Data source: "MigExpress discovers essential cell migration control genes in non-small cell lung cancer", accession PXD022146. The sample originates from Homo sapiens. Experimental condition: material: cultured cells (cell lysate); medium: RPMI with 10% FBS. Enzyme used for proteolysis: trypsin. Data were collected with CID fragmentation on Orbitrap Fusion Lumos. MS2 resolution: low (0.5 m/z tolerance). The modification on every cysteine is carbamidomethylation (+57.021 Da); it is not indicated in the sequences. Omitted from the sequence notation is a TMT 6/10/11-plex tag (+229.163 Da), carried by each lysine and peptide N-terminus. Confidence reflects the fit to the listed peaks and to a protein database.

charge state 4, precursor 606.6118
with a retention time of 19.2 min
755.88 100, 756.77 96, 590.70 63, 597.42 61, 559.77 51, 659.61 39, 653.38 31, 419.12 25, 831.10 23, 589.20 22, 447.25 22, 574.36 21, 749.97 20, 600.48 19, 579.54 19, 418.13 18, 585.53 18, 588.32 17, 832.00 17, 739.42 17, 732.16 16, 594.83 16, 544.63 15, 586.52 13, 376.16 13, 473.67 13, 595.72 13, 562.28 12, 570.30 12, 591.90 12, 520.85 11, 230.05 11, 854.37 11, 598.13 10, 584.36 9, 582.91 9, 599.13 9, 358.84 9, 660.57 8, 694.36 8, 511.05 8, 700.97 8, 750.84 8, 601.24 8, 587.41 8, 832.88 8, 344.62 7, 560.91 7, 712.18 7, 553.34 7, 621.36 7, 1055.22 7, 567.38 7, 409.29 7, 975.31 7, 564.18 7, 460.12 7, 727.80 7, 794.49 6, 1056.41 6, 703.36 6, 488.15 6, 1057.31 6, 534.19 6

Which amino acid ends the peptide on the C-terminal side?
Lysine (K)

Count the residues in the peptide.
Residue count: 14.

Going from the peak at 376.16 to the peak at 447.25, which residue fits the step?
The spacing of 71.09 matches alanine (A), whose residue mass is 71.04.

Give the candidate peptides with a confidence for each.
KTETQTTGAENKAK
How sure: firm, 98%

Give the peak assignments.
y(1)	376.16
b(3)++	409.29
y(2)	447.25
y(6)++	559.77
b(6)++	574.36
y(12)+++ or y(7)-H2O++	579.54
y(7)++	588.32
b(8)++	653.38